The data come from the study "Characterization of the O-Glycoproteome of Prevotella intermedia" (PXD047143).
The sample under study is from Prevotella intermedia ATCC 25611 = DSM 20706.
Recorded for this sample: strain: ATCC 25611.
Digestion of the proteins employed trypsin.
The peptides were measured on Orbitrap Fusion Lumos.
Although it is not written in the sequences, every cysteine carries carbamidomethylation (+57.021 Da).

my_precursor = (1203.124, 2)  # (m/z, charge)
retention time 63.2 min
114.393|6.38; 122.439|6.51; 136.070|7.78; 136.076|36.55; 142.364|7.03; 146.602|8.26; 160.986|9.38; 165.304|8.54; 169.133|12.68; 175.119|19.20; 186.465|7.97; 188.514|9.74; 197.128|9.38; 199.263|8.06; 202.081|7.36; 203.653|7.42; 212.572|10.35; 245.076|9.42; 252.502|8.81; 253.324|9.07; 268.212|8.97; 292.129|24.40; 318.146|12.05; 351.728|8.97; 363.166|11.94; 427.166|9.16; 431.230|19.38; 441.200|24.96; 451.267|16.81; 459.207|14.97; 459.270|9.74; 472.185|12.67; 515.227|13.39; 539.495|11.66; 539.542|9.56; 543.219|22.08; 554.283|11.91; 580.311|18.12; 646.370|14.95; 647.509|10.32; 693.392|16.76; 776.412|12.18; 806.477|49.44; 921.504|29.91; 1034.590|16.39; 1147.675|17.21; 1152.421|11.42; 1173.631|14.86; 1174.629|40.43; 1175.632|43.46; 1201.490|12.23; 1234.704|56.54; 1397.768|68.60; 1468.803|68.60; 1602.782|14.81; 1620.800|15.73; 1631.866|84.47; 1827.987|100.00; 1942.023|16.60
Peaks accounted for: y15 = 1827.987, y13 = 1631.866, y11 = 1397.768, y12 = 1468.803, y10 = 1234.704, y6 = 806.477, imm. Y = 136.076, y7 = 921.504, b3 = 292.129, int PVYA = 431.230, y1 = 175.119, y4 = 580.311, y9 = 1147.675, y3 = 451.267, y5 = 693.392, y16 = 1942.023, y8 = 1034.590, int PV-CO = 169.133, b4 = 363.166, int PV = 197.128
Peptide matches:
  AGYATNPVYAYSLIDIIELYR, 0.99
Mods: none
Formula: C113H169N25O33
Intensity explained: 58%
Cleavages seen: 16 of 20
Precursor neutral mass: 2404.233 Da
Order taken from the database: A1-Y3, P7-V8, L19-Y20